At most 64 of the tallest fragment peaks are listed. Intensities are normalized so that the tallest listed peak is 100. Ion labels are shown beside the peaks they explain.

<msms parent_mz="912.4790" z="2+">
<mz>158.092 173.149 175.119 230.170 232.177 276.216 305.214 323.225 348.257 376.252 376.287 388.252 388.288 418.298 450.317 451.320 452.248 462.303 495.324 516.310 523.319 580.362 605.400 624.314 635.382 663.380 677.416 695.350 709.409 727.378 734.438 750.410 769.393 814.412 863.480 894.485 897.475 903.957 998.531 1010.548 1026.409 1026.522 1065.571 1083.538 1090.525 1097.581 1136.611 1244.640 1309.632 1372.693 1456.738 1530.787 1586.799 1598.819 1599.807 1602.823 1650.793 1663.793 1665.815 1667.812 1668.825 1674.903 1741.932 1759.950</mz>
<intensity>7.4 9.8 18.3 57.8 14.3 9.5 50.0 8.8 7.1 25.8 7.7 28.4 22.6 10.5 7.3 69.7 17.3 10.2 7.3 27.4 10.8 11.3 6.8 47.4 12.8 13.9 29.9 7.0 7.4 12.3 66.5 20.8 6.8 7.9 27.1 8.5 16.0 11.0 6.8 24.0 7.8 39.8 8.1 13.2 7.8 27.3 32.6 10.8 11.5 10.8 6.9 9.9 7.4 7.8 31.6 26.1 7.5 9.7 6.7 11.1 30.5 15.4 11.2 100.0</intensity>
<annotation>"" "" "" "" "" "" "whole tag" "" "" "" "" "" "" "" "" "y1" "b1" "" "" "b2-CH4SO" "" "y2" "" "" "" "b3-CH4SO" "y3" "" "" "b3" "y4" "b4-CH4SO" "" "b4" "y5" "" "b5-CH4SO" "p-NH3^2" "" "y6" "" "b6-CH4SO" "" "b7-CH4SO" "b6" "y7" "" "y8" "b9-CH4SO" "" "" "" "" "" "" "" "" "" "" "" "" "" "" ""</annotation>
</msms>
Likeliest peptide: [TMTpro]-M[Oxidation]QFSFEGPEK[TMTpro]
Assignment confidence: very high
Also possible: n/a
Molecular formula: C70[13C]14H128N14[15N]4O24S; Calculated monoisotopic mass: 1822.9421 Da; Mass error: +0.8 ppm; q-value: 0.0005; Protein: IQ motif and SEC7 domain-containing protein 1 (Iqsec1, Q8R0S2); Location: 176-185; Precursor neutral mass: 1822.943 Da

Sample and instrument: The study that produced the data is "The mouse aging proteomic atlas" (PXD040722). Species: Mus musculus. Protein digestion was performed with trypsin. These spectra were measured on Orbitrap Fusion Lumos.